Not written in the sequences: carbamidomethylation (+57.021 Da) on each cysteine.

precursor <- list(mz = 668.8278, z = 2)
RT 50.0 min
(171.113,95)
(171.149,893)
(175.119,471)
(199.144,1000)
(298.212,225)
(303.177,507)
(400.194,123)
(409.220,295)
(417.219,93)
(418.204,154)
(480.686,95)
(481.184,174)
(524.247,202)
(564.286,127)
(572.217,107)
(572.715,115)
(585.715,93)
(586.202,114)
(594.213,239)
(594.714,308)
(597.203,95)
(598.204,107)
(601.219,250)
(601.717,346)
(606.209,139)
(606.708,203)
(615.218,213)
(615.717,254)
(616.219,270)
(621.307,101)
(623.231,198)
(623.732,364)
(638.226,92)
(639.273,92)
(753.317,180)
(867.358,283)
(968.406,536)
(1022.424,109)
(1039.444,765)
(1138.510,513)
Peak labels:
ion	m/z
b2	199.144
a2	171.149
y9	1039.444
y8	968.406
y10	1138.510
y1	175.119
y3	409.220
y7	867.358
b3	298.212
y4	524.247
y6	753.317
y9-NH3	1022.424
internal VA	171.113
y5	639.273
Peptide candidates:
- VVVATNNDDAYR | 99%
Share of listed intensity explained: 54% | Backbone bonds with an ion: 9 of 11 | From protein: Sarcosine oxidase, alpha subunit family (SPO2345, Q5LQY7) | Position in protein: 325-336 | Species: Ruegeria pomeroyi | Observed mass: 1335.641 Da | Order taken from the database: A10-Y11

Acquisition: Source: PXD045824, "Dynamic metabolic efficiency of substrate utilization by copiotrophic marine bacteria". The study's record names Alteromonas macleodii and Ruegeria pomeroyi DSS-3. Sample conditions: strain: DSS-3; material: cells; medium: acetate. Digest: trypsin. Data were collected on Orbitrap Fusion.